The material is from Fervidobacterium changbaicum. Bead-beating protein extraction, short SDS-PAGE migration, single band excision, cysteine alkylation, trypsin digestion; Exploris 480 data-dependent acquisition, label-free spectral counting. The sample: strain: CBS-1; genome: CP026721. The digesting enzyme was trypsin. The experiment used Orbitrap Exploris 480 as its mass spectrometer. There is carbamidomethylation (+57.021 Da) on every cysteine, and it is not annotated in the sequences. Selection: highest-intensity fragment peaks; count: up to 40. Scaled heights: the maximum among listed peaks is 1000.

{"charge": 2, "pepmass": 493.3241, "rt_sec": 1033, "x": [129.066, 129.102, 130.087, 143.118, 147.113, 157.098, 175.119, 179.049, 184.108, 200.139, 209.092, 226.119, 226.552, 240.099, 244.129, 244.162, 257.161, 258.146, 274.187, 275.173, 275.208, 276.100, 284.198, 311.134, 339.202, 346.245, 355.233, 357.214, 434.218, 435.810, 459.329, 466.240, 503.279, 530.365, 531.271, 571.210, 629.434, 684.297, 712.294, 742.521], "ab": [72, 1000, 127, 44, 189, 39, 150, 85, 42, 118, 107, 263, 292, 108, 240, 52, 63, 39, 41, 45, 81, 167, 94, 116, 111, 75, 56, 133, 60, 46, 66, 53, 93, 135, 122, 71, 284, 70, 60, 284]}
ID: DKIVALAKK (confidence 99%)
Modifications: none
Formula: C45H84N12O12
Calculated mass: 984.6332 Da
Mass error: +0.5 ppm
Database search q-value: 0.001
Protein match: Uncharacterized protein (CBS1_04960, A0ABX5QRW9)
Organism: Fervidobacterium changbaicum
Order not fixed by the main ion series: none
Fragment matches: 129.102: y(1)-H2O, 130.087: y(1)-NH3, 147.113: y(1), 226.119: b(2)-H2O, 244.129: b(2), 275.208: y(2), 284.198: IVA internal, 339.202: b(3)-H2O, 346.245: y(3), 355.233: VALA internal, 357.214: b(3), 435.810: y(8)++, 459.329: y(4), 530.365: y(5), 629.434: y(6), 742.521: y(7)